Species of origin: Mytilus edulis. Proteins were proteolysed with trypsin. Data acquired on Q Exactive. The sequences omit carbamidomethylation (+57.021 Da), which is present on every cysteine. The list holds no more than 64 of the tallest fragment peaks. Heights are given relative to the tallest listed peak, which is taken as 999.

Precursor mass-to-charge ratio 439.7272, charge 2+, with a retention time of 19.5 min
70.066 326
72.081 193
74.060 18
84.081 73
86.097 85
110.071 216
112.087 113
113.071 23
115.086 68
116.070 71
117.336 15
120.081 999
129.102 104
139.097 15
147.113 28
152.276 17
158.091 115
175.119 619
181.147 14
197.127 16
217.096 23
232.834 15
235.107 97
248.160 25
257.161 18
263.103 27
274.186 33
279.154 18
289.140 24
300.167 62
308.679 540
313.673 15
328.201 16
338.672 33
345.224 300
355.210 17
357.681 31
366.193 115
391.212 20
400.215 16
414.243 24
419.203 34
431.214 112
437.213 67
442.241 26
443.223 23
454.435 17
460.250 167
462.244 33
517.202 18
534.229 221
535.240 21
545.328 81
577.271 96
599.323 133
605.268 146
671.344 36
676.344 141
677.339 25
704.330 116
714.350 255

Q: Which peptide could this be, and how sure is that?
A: FDRDAVR (confident)

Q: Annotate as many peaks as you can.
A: [(175.12, "y1"), (274.19, "y2"), (345.22, "y3"), (460.25, "y4"), (308.68, "y5++"), (366.19, "y6++"), (263.10, "b2"), (419.20, "b3"), (534.23, "b4"), (605.27, "b5"), (704.33, "b6"), (158.09, "y1-NH3"), (257.16, "y2-NH3"), (328.20, "y3-NH3"), (442.24, "y4-H2O"), (443.22, "y4-NH3"), (599.32, "y5-NH3"), (300.17, "y5-NH3++"), (714.35, "y6-NH3"), (357.68, "y6-NH3++"), (517.20, "b4-NH3"), (235.11, "a2"), (391.21, "a3"), (577.27, "a5"), (676.34, "a6"), (431.21, "prec-NH3++"), (72.08, "immonium V"), (112.09, "immonium R-NH3"), (120.08, "immonium F")]